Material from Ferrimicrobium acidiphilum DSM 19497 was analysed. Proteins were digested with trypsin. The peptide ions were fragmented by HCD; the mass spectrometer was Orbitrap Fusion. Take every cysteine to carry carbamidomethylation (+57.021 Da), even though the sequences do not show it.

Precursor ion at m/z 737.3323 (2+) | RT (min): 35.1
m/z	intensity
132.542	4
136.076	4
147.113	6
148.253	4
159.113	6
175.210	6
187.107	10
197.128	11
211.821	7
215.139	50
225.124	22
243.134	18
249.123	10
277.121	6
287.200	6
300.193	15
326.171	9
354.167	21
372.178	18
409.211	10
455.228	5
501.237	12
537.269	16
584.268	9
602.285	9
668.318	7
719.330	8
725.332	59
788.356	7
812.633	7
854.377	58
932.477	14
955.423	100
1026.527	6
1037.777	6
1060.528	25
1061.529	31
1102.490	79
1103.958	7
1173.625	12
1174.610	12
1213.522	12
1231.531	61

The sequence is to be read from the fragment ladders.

For the precursor at m/z 737.3323 in charge state 2+, the neutral mass is 1472.650 Da.

y series, reading in from the C-terminus, initial value water plus a proton (19.018):
y1 147.113: +128.095 = K
y3 409.211: +262.098 = possibly D + F, or M + M
y4 537.269: +128.058 = Q
y5 668.318: +131.049 = M
y6 725.332: +57.014 = G
y7 854.377: +129.045 = E
y8 955.423: +101.046 = T
y9 1102.490: +147.067 = F
y10 1231.531: +129.041 = E
Remaining mass between the last y ion and MH+: 242.13 = possibly E + L/I, or K + N

We read the b series from the N-terminus, starting from a proton (1.007):
b2 243.134: +242.127 = possibly E + L/I, or K + N
b3 372.178: +129.044 = E

The steps fix (242.127 Da)EFTEGMQ(262.098 Da)K, where a mass stands for residues that they leave open.

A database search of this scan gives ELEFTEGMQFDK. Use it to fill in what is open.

The gap of 242.127 is EL, calculated 242.127.
The gap of 262.098 is FD, calculated 262.095.
Whole peptide: calculated 1472.649 Da, measured 1472.650.

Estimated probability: 99%
Assignments: 147.113 (y1), 409.211 (y3), 537.269 (y4), 668.318 (y5), 725.332 (y6), 854.377 (y7), 955.423 (y8), 1102.490 (y9), 1231.531 (y10), 243.134 (b2), 372.178 (b3), 1213.522 (y10-H2O), 225.124 (b2-H2O), 354.167 (b3-H2O), 501.237 (b4-H2O), 602.285 (b5-H2O), 788.356 (b7-H2O), 215.139 (a2), 249.123 (internal FT), 277.121 (internal EF)